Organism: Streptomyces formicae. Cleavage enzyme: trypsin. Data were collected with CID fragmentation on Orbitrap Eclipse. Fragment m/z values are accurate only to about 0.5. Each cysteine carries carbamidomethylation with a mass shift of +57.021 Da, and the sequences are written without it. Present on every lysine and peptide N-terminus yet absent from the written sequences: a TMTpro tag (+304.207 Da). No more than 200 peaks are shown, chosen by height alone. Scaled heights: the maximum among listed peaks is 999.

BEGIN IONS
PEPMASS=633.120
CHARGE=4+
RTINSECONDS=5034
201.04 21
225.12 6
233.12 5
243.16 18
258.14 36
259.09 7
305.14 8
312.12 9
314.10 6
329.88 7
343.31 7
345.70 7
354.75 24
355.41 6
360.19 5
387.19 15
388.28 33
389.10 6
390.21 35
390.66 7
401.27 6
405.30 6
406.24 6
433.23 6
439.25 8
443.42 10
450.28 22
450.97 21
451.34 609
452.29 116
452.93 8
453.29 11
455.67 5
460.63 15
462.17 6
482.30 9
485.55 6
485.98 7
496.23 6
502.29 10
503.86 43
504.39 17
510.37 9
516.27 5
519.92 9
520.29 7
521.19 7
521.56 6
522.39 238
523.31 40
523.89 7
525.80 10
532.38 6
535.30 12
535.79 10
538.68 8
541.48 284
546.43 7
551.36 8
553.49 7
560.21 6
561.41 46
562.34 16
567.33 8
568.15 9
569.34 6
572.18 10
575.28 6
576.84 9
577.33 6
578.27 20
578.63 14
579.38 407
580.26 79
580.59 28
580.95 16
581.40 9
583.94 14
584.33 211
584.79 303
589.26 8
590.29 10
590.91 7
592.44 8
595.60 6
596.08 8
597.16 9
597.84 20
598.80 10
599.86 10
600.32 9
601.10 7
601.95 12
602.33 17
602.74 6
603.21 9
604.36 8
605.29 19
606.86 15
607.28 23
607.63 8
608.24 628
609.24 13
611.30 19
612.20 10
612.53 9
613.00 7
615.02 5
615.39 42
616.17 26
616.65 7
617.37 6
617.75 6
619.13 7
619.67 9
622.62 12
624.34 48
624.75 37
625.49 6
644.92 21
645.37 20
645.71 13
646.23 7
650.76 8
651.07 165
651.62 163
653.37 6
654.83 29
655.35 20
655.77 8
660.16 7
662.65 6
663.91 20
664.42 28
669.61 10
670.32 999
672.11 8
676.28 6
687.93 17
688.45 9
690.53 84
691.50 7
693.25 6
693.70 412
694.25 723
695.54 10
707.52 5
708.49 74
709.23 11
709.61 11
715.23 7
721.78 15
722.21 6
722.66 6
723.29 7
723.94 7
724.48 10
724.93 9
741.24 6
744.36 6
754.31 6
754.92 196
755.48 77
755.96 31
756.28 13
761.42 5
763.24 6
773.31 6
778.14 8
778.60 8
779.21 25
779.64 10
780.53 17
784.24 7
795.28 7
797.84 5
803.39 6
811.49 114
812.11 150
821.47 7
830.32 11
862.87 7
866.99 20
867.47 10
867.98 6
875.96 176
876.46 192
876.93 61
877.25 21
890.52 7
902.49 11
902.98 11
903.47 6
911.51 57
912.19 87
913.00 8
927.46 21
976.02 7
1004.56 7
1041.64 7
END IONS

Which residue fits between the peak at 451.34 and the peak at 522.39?
The peaks are 71.05 apart, matching alanine (A) with residue mass 71.04.

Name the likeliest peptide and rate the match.
KLETDLAELEAEGAK
P(correct): 0.99

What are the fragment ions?
451.34,y1
522.39,y2
579.38,y3
708.49,y4
354.75,y4^2+
390.21,y5^2+
754.92,b8^2+
811.49,b9^2+
876.46,b10^2+
911.51,b11^2+
561.41,y3-H2O
690.53,b7^2+ or y4-H2O
452.29,y1 isotope
523.31,y2 isotope
562.34,y3-H2O isotope
580.26,y3 isotope